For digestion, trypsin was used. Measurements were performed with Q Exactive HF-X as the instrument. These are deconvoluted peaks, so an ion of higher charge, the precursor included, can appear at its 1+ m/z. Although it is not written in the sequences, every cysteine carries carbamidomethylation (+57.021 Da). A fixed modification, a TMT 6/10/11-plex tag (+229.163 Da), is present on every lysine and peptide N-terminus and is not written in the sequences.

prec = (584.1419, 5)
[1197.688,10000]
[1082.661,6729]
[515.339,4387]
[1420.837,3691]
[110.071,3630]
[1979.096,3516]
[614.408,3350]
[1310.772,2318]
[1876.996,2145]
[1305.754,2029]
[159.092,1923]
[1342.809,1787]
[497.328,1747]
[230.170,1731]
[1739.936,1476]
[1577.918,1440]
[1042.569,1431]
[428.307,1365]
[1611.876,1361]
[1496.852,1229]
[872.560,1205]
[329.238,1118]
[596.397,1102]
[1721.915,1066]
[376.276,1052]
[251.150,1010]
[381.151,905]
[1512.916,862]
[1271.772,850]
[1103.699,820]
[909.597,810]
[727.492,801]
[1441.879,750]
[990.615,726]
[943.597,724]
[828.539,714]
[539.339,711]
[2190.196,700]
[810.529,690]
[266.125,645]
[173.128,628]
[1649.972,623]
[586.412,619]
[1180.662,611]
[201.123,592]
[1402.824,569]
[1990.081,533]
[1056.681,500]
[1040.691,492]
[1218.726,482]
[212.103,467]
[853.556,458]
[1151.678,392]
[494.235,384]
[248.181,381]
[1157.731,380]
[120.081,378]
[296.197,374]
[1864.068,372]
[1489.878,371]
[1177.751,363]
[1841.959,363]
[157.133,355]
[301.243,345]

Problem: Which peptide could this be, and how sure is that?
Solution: {"VVSVLTVLHQDWLN(deam)GKEYK": "confident"}

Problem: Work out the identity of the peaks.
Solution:
376.276,y1
539.339,y2
1082.661,y5
1197.688,y6
1310.772,y7
1496.852,y8
1611.876,y9
1739.936,y10
1876.996,y11
1990.081,y12
2190.196,y14
329.238,b1
428.307,b2
515.339,b3
614.408,b4
727.492,b5
828.539,b6
1040.691,b8
1177.751,b9
1420.837,b11
1180.662,y6-NH3
1721.915,y10-H2O
497.328,b3-H2O
596.397,b4-H2O
810.529,b6-H2O
909.597,b7-H2O
1402.824,b11-H2O
301.243,a1
586.412,a4
173.128,internal TV-CO
201.123,internal TV
251.150,internal LH
266.125,internal HQ
381.151,internal HQD
494.235,internal LHQD
110.071,immonium H
159.092,immonium W
230.170,cleaved tag

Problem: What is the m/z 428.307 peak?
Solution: The identity of the m/z 428.307 peak is b2: the first 2 residues (VV), charge 1+.